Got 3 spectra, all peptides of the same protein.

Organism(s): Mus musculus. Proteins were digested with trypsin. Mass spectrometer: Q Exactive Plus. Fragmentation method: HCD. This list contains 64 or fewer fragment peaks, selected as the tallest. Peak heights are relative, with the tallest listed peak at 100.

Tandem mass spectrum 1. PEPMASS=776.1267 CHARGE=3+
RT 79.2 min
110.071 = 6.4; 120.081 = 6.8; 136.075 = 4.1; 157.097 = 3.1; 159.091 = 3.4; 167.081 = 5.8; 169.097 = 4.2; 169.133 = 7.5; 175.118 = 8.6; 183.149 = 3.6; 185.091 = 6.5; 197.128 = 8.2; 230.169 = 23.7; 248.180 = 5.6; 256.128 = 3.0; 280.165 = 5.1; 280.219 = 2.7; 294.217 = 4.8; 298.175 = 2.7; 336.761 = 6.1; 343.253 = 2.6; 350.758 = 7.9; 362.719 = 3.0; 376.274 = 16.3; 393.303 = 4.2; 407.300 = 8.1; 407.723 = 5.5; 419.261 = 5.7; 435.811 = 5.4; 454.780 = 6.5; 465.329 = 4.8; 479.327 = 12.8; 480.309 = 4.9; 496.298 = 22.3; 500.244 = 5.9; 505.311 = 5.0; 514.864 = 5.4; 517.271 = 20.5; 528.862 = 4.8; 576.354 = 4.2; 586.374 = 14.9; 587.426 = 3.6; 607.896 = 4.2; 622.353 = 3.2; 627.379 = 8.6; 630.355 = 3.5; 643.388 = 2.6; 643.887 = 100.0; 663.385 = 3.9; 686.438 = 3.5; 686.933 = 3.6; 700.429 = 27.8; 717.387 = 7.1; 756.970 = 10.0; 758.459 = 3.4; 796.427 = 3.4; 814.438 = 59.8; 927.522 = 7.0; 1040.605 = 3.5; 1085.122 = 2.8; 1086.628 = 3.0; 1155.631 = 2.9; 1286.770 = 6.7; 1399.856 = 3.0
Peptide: (tmt)-K(tmt)LIGSVDDLLPSLPASSR
Estimated confidence: 99%
Runners-up: none found
Fragment annotation:
internal PS-CO: 157.097
internal PS-H2O: 167.081
internal PA: 169.097
y1: 175.118
internal PS: 185.091
tag ion: 230.169
internal PAS: 256.128
internal LPS-H2O: 280.165
b1²⁺: 294.217
internal LPS: 298.175
b2²⁺: 350.758
b3²⁺: 407.300
y8²⁺: 407.723
b4²⁺: 435.811
b5²⁺: 479.327
y5-NH3: 500.244
y5: 517.271
b6²⁺: 528.862
b7²⁺: 586.374
b1: 587.426
y6: 630.355
b8²⁺: 643.887
b9²⁺: 700.429
y7: 717.387
b10²⁺: 756.970
y8-H2O: 796.427
y8: 814.438
y9: 927.522
y10: 1040.605
y11: 1155.631
b8: 1286.770
b9: 1399.856

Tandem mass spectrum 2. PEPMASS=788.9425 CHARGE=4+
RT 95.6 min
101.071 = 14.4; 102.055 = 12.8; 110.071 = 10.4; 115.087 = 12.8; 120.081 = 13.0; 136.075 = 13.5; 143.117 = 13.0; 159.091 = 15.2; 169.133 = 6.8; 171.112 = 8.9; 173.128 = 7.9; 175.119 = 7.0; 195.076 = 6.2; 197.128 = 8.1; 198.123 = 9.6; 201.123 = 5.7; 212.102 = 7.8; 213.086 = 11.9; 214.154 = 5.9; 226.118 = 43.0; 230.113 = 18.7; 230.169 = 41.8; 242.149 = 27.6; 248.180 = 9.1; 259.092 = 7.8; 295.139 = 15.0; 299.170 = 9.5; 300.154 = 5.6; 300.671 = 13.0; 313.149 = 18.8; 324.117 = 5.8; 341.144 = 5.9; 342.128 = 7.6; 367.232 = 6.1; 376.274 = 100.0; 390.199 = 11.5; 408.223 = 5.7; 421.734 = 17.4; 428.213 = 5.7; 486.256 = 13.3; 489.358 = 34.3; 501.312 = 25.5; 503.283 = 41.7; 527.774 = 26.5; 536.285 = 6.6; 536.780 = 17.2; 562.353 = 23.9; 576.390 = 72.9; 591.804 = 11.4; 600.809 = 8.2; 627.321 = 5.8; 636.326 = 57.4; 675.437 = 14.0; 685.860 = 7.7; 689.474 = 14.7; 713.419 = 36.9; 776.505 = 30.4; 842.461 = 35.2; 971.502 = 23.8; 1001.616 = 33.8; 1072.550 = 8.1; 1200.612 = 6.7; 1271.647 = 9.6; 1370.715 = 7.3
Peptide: (tmt)-C(cam)LPLEETQAVLQLGIEGAPQSLSIK(tmt)
Estimated confidence: 99%
Runners-up: none found
Fragment annotation:
immonium Q: 101.071
immonium E: 102.055
internal AV-CO: 143.117
internal AV: 171.112
internal SL-CO: 173.128
internal PQ-CO: 198.123
internal SL: 201.123
internal TQ-H2O: 212.102
internal LQ-CO: 214.154
internal PQ: 226.118
internal TQ: 230.113
tag ion: 230.169
internal LQ: 242.149
internal EE: 259.092
internal PQS-H2O: 295.139
internal QAV: 299.170
internal GIE: 300.154
internal PQS: 313.149
y1: 376.274
b1: 390.199
y2: 489.358
y7²⁺: 501.312
b2: 503.283
y3: 576.390
y4: 689.474
b4: 713.419
y5: 776.505
b5: 842.461
b6: 971.502
y7: 1001.616
b7: 1072.550
b8: 1200.612
b9: 1271.647
b10: 1370.715

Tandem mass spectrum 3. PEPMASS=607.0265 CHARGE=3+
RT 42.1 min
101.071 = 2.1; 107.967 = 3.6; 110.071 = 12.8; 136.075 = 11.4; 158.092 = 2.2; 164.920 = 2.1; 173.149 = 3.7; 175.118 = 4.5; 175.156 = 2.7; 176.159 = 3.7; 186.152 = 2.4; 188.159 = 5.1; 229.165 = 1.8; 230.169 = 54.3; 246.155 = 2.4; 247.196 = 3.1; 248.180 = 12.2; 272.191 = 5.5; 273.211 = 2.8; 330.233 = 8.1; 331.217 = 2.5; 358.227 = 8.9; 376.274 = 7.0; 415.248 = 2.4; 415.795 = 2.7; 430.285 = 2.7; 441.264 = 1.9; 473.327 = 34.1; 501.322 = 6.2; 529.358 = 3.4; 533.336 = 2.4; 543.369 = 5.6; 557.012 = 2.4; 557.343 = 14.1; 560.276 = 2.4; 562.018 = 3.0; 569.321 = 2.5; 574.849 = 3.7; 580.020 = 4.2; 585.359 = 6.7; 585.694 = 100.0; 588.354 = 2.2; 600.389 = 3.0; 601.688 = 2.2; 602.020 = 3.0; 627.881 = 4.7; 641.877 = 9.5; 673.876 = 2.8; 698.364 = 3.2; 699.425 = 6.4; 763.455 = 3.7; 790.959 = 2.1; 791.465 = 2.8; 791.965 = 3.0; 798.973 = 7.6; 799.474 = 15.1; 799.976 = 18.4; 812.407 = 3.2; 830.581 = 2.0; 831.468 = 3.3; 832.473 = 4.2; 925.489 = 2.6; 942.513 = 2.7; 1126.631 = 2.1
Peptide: (tmt)-QM(ox)QENLK(tmt)PK(tmt)
Estimated confidence: 99%
Runners-up: none found
Fragment annotation:
immonium Q: 101.071
tag ion: 230.169
a1: 330.233
b1: 358.227
y1: 376.274
y3²⁺: 415.795
b2-CH4SO: 441.264
y2: 473.327
y5²⁺: 529.358
b3-CH4SO: 569.321
p-CH4SO³⁺: 585.694
b7²⁺: 673.876
b4-CH4SO: 698.364
b5-CH4SO: 812.407
y3: 830.581
b6-CH4SO: 925.489

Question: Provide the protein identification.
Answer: Protein-tyrosine kinase 2-beta (Ptk2b, Q9QVP9).

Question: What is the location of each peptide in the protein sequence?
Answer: QMQENLKPK (217-225), CLPLEETQAVLQLGIEGAPQSLSIK (310-334), KLIGSVDDLLPSLPASSR (919-936).

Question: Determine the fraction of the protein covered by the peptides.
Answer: The peptides include 52 of the 1009 residues of the protein (5%).